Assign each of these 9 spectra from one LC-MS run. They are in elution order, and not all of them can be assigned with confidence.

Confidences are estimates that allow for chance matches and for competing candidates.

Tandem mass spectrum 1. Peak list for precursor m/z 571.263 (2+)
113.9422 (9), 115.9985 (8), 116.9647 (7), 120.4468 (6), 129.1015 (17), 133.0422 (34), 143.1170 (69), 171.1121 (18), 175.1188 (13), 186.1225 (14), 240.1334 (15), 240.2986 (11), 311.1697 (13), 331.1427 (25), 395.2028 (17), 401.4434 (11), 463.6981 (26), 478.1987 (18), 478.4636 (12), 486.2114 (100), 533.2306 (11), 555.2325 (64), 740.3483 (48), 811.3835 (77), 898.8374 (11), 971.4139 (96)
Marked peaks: 133.0422 = imm(C(cam)), 143.1170 = a2, 171.1121 = b2, 175.1188 = y1, 331.1427 = b3, 395.2028 = y3, 486.2114 = y7++, 555.2325 = y4, 740.3483 = y5, 811.3835 = y6, 971.4139 = y7
Likeliest peptide: GIC[Carbamidomethyl]AK[Carbamidomethyl]C[Carbamidomethyl]YGR (fairly high, 90%)

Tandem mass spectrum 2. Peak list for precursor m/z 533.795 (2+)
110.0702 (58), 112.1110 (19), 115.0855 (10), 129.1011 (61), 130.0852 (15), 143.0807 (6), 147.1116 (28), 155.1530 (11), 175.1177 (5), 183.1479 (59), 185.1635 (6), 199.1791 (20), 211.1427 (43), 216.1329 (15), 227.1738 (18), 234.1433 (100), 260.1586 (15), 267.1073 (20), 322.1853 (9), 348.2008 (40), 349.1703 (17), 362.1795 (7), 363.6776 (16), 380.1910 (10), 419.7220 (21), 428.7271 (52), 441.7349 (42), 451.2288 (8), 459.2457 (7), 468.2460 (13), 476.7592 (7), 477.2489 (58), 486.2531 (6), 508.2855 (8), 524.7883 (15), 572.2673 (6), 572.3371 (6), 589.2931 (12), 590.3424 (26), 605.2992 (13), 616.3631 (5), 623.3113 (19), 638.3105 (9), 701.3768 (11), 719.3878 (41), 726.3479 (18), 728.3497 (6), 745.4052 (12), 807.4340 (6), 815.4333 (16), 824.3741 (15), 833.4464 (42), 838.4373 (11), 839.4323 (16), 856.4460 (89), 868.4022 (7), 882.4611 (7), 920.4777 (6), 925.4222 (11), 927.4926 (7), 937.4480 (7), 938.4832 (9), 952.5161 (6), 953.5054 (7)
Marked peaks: nothing assigned
Likeliest peptide: unidentified

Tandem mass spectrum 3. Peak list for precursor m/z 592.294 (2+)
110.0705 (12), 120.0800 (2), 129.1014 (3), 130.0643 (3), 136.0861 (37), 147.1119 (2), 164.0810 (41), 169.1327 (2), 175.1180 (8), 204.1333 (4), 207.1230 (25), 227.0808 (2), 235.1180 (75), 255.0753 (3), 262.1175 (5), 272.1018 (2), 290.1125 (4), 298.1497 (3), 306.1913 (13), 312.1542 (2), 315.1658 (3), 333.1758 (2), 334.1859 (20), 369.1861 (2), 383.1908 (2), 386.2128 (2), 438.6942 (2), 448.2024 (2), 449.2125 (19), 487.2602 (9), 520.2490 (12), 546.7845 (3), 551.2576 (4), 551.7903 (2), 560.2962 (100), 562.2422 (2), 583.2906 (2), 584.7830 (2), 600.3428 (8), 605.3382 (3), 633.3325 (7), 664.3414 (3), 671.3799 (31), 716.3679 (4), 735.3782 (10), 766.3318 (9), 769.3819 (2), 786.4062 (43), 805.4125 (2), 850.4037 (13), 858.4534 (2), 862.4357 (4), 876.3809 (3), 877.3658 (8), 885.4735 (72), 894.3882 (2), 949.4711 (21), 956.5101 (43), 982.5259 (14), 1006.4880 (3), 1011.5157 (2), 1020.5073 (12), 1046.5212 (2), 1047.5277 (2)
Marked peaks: 110.0705 = imm(H), 136.0861 = a1, 164.0810 = b1, 175.1180 = y1, 207.1230 = a2, 235.1180 = b2, 306.1913 = a3, 334.1859 = b3, 386.2128 = y4-CH4SO, 449.2125 = b4, 487.2602 = y5-CH4SO, 520.2490 = b5, 551.2576 = y5, 560.2962 = p-CH4SO++, 583.2906 = p-H2O++, 600.3428 = y6-CH4SO, 605.3382 = a6, 633.3325 = b6, 664.3414 = y6, 671.3799 = y7-CH4SO, 716.3679 = b7-H2O, 735.3782 = y7, 786.4062 = y8-CH4SO, 805.4125 = b8, 850.4037 = y8, 862.4357 = b9, 885.4735 = y9-CH4SO, 949.4711 = y9, 956.5101 = y10-CH4SO, 1020.5073 = y10
Likeliest peptide: [Delta:H(2)C(2)]-HAVDAITAGM[Oxidation]R (medium, 80%); something unlisted (very low, 20%)

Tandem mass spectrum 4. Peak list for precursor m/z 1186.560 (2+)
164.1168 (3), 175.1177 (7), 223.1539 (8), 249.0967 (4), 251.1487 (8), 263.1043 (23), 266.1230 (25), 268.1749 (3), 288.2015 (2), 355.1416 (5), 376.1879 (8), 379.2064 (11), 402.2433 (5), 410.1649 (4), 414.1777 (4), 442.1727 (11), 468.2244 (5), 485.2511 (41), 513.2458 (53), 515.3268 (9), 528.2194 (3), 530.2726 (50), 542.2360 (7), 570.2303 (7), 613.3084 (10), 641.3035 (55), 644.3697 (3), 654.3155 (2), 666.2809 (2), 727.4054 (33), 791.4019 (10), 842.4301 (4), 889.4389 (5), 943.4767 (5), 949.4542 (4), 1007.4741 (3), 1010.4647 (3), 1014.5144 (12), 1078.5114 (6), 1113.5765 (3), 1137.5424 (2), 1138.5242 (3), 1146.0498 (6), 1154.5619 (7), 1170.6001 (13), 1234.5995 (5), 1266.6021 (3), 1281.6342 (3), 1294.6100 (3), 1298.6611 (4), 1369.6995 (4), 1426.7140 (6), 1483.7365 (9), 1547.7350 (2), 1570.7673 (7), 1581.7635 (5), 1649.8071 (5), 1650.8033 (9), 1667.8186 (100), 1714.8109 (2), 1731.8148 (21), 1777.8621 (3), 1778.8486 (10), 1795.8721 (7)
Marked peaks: 175.1177 = y1, 263.1043 = b2, 288.2015 = y2, 376.1879 = b3, 379.2064 = IHQ internal, 402.2433 = y3, 414.1777 = M[Dioxidation]IH internal, 485.2511 = a4, 513.2458 = b4, 515.3268 = y4, 542.2360 = M[Dioxidation]IHQ internal, 613.3084 = a5, 641.3035 = b5, 644.3697 = y5, 727.4054 = y6-CH4SO, 791.4019 = y6, 842.4301 = y7-CH4SO, 943.4767 = y8-CH4SO, 1007.4741 = y8, 1010.4647 = b10, 1014.5144 = y9-CH4SO, 1078.5114 = y9, 1113.5765 = y10-CH4SO, 1138.5242 = b11, 1154.5619 = p-CH4SO++, 1170.6001 = y11-CH4SO, 1234.5995 = y11, 1294.6100 = b13, 1298.6611 = y12-CH4SO, 1369.6995 = y13-CH4SO, 1426.7140 = y14-CH4SO, 1483.7365 = y15-CH4SO, 1547.7350 = y15, 1570.7673 = y16-CH4SO, 1667.8186 = y17-CH4SO, 1731.8148 = y17, 1795.8721 = y18-CH4SO
Likeliest peptide: VM[Dioxidation]IHQPSGGAQGVATDM[Oxidation]EINLR (fairly high, 90%)

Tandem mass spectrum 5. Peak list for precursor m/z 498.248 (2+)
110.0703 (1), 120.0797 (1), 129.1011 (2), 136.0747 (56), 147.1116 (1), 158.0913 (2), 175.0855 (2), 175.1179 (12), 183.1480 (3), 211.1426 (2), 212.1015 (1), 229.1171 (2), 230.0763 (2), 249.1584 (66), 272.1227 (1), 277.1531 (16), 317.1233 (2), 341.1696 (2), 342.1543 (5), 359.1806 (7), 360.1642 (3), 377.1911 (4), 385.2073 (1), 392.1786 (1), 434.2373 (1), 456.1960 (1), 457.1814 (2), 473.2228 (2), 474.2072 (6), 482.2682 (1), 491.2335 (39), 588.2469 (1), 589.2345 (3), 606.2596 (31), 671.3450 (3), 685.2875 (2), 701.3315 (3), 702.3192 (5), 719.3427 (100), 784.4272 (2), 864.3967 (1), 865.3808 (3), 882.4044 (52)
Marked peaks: 136.0747 = imm(Y), 158.0913 = y1-NH3, 175.1179 = y1, 229.1171 = LD internal, 230.0763 = DN internal, 249.1584 = a2, 277.1531 = b2, 317.1233 = NW[Oxidation] internal, 359.1806 = y2-H2O, 360.1642 = y2-NH3, 377.1911 = y2, 392.1786 = YLD internal, 473.2228 = y3-H2O, 474.2072 = y3-NH3, 491.2335 = y3, 588.2469 = y4-H2O, 589.2345 = y4-NH3, 606.2596 = y4, 701.3315 = y5-H2O, 702.3192 = y5-NH3, 719.3427 = y5, 864.3967 = y6-H2O, 865.3808 = y6-NH3, 882.4044 = y6
Likeliest peptide: IYLDNW[Oxidation]R (fairly high, 90%)

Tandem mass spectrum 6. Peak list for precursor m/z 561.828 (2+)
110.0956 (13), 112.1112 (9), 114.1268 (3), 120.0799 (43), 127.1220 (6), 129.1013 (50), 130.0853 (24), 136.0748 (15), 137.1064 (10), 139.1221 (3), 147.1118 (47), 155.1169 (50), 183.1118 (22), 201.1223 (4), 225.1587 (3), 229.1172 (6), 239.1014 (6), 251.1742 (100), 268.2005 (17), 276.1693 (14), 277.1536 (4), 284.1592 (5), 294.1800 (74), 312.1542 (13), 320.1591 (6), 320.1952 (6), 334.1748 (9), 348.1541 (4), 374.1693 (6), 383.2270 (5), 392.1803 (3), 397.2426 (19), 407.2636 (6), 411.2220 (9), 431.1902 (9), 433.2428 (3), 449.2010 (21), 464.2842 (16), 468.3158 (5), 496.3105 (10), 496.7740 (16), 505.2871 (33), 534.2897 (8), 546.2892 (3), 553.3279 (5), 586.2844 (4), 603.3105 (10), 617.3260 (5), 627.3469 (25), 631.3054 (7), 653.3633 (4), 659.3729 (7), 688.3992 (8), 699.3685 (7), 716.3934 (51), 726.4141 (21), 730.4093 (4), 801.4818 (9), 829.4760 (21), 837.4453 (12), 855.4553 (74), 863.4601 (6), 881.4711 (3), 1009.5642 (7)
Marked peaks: nothing assigned
Likeliest peptide: no confident match

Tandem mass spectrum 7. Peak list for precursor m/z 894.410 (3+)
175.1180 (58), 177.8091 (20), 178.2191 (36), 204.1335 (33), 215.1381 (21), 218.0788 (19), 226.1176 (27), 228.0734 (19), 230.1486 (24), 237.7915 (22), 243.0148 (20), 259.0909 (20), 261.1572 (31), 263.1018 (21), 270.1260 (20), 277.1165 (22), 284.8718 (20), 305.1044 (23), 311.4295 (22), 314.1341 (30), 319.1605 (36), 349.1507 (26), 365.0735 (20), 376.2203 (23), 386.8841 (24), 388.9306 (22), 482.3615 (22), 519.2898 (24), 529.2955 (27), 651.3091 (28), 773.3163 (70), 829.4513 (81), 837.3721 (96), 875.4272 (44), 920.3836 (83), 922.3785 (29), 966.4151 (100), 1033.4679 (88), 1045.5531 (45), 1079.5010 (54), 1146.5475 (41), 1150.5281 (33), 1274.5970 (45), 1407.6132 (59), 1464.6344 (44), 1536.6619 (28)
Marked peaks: 175.1180 = y1, 226.1176 = AGP internal, 259.0909 = EE internal, 261.1572 = FL internal, 651.3091 = y5, 773.3163 = b7, 837.3721 = y7, 920.3836 = b8, 966.4151 = y8, 1033.4679 = b9, 1079.5010 = y9, 1146.5475 = b10, 1150.5281 = y10, 1274.5970 = b12, 1407.6132 = y12, 1464.6344 = y13
Likeliest peptide: HTESGNFFLLAGPC[Carbamidomethyl]AIEGEEM[Dioxidation]ALR (fairly high, 85%); something unlisted (very low, 15%)

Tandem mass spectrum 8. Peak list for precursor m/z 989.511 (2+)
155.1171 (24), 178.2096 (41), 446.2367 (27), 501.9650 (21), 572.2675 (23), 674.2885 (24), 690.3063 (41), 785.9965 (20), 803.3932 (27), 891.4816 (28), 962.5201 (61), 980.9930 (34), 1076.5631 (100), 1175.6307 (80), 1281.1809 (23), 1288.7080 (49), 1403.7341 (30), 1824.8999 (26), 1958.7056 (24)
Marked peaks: 155.1171 = b1, 446.2367 = b4, 690.3063 = b6, 803.3932 = b7, 891.4816 = y8, 962.5201 = y9, 980.9930 = p-NH3++, 1076.5631 = y10, 1175.6307 = y11, 1288.7080 = y12, 1403.7341 = y13
Likeliest peptide: [Delta:H(2)C(2)]-KGSFEDIVNASINTTLSR (low, 40%); something unlisted (low, 60%)

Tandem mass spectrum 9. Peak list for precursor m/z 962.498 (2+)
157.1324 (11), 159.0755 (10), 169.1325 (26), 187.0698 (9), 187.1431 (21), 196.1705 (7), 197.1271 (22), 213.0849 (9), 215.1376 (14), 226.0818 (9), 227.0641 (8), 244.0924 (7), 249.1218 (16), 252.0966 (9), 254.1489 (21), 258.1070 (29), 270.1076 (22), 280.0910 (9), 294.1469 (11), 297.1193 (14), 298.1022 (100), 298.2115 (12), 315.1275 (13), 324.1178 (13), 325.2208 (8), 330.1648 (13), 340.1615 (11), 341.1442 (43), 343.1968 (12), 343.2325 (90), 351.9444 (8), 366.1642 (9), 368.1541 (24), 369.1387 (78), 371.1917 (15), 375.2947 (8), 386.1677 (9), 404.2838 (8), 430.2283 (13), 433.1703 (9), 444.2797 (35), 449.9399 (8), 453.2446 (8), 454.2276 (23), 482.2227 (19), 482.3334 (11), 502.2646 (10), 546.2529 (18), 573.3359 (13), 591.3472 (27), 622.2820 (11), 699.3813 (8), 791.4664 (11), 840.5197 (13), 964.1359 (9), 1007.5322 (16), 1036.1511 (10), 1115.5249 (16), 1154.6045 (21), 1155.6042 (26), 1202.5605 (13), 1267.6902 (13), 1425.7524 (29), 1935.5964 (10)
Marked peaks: 159.0755 = GT internal, 169.1325 = PV-CO internal, 187.0698 = N[Deamidated]A internal, 187.1431 = TI-CO internal, 197.1271 = PV internal, 215.1376 = TI internal, 226.0818 = b2-H2O, 227.0641 = b2-NH3, 244.0924 = b2, 249.1218 = FT internal, 258.1070 = N[Deamidated]AA internal, 297.1193 = b3-H2O, 298.1022 = b3-NH3, 315.1275 = b3, 325.2208 = y3-H2O, 343.1968 = AIGT internal, 343.2325 = y3, 368.1541 = b4-H2O, 369.1387 = b4-NH3, 371.1917 = N[Deamidated]AAI internal, 386.1677 = b4, 444.2797 = y4, 482.2227 = b5-NH3, 573.3359 = y5-H2O, 591.3472 = y5, 791.4664 = y7, 1007.5322 = y9, 1115.5249 = b11-H2O, 1154.6045 = y10, 1155.6042 = y10 isotope, 1202.5605 = b12-H2O, 1267.6902 = y11, 1425.7524 = y13
Likeliest peptide: QN[Deamidated]AAIGTIFTDSIFTPVK (high, 98%)

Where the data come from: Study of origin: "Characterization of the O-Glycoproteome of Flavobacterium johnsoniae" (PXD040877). Sample organism: Flavobacterium johnsoniae UW101. The study characterises the O-glycoproteome of the gliding Bacteroidota bacterium Flavobacterium johnsoniae, identifying glycosylation sites and the major glycan structure. Cells were fractionated into membrane (cell envelope), soluble and culture fluid fractions. Each fraction was separated by SDS-PAGE into 12 bands and analysed. Conditions of this sample: strain: UW101; material: soluble fraction; extract: SDS-PAGE gel bands, trypsin digest. The sample was digested using trypsin. The instrument in this experiment was Orbitrap Fusion Lumos.